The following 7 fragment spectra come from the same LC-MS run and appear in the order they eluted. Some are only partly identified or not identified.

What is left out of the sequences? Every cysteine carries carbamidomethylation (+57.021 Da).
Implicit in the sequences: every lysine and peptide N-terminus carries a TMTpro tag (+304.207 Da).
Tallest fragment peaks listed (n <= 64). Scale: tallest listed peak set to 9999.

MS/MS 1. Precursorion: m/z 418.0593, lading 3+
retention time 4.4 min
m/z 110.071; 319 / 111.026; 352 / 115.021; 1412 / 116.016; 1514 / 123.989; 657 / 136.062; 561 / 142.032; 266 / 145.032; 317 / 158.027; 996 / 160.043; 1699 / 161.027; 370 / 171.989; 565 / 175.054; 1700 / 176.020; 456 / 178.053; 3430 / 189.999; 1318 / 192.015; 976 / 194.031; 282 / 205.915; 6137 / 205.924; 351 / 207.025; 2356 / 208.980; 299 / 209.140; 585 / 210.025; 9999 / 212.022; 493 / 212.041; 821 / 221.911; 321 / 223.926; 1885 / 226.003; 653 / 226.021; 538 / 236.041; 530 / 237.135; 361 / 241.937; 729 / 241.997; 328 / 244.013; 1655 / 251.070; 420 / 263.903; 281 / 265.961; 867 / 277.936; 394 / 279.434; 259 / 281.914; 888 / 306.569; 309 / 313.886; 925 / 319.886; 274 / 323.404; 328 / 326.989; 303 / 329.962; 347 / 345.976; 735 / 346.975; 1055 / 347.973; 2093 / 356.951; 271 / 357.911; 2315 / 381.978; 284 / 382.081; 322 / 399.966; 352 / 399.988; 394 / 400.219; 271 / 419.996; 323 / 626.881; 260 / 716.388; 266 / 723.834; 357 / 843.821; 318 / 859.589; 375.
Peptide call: unassigned

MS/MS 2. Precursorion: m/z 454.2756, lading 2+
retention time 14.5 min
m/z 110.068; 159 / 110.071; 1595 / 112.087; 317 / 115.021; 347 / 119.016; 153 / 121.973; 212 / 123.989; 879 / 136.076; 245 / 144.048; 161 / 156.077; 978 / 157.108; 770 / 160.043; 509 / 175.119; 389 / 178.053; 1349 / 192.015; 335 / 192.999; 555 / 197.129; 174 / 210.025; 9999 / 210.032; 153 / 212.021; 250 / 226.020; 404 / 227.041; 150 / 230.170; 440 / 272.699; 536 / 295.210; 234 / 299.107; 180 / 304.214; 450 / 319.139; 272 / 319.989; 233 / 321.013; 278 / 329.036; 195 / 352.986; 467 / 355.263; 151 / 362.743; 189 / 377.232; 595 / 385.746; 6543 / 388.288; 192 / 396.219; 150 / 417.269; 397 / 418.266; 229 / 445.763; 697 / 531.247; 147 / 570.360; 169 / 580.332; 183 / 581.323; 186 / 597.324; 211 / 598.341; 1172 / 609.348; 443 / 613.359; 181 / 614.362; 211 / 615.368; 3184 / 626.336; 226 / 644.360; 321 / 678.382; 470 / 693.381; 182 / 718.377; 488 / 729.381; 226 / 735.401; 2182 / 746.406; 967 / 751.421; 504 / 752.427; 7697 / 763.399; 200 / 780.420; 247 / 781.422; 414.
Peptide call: no peptide assigned

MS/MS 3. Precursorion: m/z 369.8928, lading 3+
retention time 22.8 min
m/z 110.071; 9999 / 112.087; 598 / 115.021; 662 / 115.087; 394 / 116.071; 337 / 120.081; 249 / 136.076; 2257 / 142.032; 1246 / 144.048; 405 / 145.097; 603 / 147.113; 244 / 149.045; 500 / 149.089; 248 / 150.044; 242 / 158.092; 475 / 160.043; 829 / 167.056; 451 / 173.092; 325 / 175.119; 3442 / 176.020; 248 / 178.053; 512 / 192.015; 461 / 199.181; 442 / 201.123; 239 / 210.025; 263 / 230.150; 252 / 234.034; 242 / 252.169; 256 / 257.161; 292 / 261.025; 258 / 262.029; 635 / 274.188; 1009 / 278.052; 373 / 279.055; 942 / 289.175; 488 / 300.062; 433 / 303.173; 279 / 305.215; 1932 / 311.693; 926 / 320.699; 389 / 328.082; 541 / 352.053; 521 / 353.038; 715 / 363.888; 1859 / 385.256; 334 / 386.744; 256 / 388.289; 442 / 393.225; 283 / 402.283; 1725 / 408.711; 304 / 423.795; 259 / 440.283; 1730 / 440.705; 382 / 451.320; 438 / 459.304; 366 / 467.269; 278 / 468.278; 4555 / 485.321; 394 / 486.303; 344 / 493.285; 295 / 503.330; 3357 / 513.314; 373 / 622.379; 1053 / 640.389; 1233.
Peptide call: unknown

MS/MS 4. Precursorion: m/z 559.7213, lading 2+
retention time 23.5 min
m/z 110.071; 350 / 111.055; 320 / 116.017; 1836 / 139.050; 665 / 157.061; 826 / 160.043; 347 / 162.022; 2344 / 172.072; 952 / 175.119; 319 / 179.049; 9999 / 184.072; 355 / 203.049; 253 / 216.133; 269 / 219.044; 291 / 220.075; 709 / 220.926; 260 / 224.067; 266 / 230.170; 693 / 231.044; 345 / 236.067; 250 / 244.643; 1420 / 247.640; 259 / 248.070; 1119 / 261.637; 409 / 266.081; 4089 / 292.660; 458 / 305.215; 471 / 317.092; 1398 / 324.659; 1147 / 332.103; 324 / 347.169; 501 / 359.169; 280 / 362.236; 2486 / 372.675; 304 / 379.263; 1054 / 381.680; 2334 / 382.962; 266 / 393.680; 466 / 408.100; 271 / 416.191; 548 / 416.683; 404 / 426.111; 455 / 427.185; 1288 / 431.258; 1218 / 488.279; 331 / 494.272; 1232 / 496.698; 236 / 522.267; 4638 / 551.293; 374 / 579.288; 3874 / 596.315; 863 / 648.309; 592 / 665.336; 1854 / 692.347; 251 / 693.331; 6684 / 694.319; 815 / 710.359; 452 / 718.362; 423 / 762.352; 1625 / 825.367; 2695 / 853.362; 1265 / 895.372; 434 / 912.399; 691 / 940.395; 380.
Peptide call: GCGNCSC
Reliability: 0.90
Monoisotopic mass: 1117.4275 Da
What each peak is:
m/z 110.071; 350 (none) / 111.055; 320 (none) / 116.017; 1836 (none) / 139.050; 665 (none) / 157.061; 826 (none) / 160.043; 347 (none) / 162.022; 2344 (none) / 172.072; 952 (internal GN) / 175.119; 319 (none) / 179.049; 9999 (y1) / 184.072; 355 (none) / 203.049; 253 (none) / 216.133; 269 (none) / 219.044; 291 (none) / 220.075; 709 (none) / 220.926; 260 (none) / 224.067; 266 (none) / 230.170; 693 (none) / 231.044; 345 (none) / 236.067; 250 (none) / 244.643; 1420 (none) / 247.640; 259 (none) / 248.070; 1119 (y2-H2O) / 261.637; 409 (none) / 266.081; 4089 (y2) / 292.660; 458 (none) / 305.215; 471 (tag ion) / 317.092; 1398 (none) / 324.659; 1147 (none) / 332.103; 324 (internal CGN) / 347.169; 501 (none) / 359.169; 280 (none) / 362.236; 2486 (b1) / 372.675; 304 (none) / 379.263; 1054 (none) / 381.680; 2334 (none) / 382.962; 266 (none) / 393.680; 466 (none) / 408.100; 271 (y3-H2O) / 416.191; 548 (none) / 416.683; 404 (none) / 426.111; 455 (y3) / 427.185; 1288 (none) / 431.258; 1218 (none) / 488.279; 331 (none) / 494.272; 1232 (a2) / 496.698; 236 (none) / 522.267; 4638 (b2) / 551.293; 374 (a3) / 579.288; 3874 (b3) / 596.315; 863 (none) / 648.309; 592 (none) / 665.336; 1854 (a4) / 692.347; 251 (none) / 693.331; 6684 (b4) / 694.319; 815 (none) / 710.359; 452 (none) / 718.362; 423 (none) / 762.352; 1625 (none) / 825.367; 2695 (a5) / 853.362; 1265 (b5) / 895.372; 434 (none) / 912.399; 691 (a6) / 940.395; 380 (b6).

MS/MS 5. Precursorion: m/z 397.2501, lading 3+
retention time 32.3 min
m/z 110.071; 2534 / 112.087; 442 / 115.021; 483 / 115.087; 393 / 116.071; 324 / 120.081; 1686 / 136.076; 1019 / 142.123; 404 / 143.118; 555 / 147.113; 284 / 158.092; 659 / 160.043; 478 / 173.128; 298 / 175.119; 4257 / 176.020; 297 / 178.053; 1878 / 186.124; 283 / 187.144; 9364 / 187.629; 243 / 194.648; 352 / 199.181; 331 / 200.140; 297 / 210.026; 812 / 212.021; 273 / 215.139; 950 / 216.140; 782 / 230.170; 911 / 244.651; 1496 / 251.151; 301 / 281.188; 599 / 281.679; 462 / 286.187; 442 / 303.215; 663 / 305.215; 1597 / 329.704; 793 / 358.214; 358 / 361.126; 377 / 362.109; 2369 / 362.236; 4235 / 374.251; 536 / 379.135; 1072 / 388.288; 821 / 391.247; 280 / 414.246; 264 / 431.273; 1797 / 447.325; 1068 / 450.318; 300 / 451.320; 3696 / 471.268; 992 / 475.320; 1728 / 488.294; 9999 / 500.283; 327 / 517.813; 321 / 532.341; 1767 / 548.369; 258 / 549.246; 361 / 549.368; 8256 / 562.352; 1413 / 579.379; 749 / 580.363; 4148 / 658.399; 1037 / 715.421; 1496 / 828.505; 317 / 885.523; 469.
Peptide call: GLGRLDVR
Reliability: 0.30
What each peak is:
m/z 110.071; 2534 (none) / 112.087; 442 (imm(R-NH3)) / 115.021; 483 (none) / 115.087; 393 (none) / 116.071; 324 (none) / 120.081; 1686 (none) / 136.076; 1019 (none) / 142.123; 404 (none) / 143.118; 555 (none) / 147.113; 284 (none) / 158.092; 659 (y1-NH3) / 160.043; 478 (none) / 173.128; 298 (none) / 175.119; 4257 (y1) / 176.020; 297 (none) / 178.053; 1878 (none) / 186.124; 283 (none) / 187.144; 9364 (none) / 187.629; 243 (none) / 194.648; 352 (none) / 199.181; 331 (none) / 200.140; 297 (none) / 210.026; 812 (none) / 212.021; 273 (none) / 215.139; 950 (none) / 216.140; 782 (none) / 230.170; 911 (none) / 244.651; 1496 (none) / 251.151; 301 (none) / 281.188; 599 (none) / 281.679; 462 (none) / 286.187; 442 (none) / 303.215; 663 (none) / 305.215; 1597 (tag ion) / 329.704; 793 (y5^2) / 358.214; 358 (y6^2) / 361.126; 377 (none) / 362.109; 2369 (none) / 362.236; 4235 (b1) / 374.251; 536 (none) / 379.135; 1072 (none) / 388.288; 821 (none) / 391.247; 280 (p-H2O^3) / 414.246; 264 (none) / 431.273; 1797 (none) / 447.325; 1068 (a2) / 450.318; 300 (none) / 451.320; 3696 (none) / 471.268; 992 (none) / 475.320; 1728 (b2) / 488.294; 9999 (none) / 500.283; 327 (none) / 517.813; 321 (none) / 532.341; 1767 (b3) / 548.369; 258 (none) / 549.246; 361 (none) / 549.368; 8256 (none) / 562.352; 1413 (none) / 579.379; 749 (none) / 580.363; 4148 (none) / 658.399; 1037 (y5) / 715.421; 1496 (y6) / 828.505; 317 (y7) / 885.523; 469 (none).

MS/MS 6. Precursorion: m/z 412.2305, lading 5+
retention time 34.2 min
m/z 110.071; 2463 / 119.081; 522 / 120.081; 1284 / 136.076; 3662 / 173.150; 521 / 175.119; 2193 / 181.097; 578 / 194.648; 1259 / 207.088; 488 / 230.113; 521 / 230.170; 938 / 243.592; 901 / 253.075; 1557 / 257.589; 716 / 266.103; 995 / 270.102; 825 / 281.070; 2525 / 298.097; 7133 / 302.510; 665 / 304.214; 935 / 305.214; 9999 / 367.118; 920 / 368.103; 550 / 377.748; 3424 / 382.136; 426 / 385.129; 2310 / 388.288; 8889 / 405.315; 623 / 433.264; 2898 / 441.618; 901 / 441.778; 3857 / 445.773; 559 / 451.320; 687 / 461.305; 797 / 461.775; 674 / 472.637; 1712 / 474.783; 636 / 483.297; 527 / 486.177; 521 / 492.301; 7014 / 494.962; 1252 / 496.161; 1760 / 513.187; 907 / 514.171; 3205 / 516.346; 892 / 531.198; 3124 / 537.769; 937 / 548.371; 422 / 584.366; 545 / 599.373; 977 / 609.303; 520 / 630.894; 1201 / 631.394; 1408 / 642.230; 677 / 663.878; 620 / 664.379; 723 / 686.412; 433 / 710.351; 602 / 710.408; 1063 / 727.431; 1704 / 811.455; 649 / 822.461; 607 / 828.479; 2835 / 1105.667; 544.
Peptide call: no reliable match

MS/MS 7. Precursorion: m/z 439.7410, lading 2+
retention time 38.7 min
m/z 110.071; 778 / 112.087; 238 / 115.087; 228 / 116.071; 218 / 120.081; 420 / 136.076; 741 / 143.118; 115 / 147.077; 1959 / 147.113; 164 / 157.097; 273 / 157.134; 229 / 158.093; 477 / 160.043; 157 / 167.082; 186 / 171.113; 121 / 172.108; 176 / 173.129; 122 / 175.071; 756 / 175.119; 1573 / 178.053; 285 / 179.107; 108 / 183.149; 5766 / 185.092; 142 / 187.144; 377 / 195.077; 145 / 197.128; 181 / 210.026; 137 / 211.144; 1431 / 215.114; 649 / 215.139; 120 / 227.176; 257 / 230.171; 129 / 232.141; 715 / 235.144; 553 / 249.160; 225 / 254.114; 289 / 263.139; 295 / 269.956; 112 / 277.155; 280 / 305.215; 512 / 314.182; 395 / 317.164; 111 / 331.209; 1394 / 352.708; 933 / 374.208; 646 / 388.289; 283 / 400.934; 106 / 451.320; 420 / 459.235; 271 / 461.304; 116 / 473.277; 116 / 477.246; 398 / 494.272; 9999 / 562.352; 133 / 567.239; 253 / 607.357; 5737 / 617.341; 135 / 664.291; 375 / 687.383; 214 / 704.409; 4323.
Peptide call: not identified

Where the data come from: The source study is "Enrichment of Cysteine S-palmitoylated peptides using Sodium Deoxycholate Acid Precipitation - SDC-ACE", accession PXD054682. Species in the dataset: Acyrthosiphon pisum and Mus musculus. The study introduces SDC-ACE, an enrichment method for S-palmitoylated peptides based on their co-precipitation with sodium deoxycholate under acidic conditions. It is applied to mouse brain, to six mouse tissues compared by TMTpro labelling, and to brains of diabetic db/db mice versus wild type. Recorded for this sample: material: tissue membrane protein fraction (pooled TMT mix of six tissues); tmt channels: kidney, heart, brain, liver, brown adipose tissue, white adipose tissue (2 replicates each), tissue mixture; extract: SDC-ACE enriched de-palmitoylated peptides; method: TMTpro labelling, high pH RP fractionation, Orbitrap Exploris 480, HCD; fraction: high pH fraction 05. Digestion was done with trypsin. Spectra were acquired by HCD fragmentation.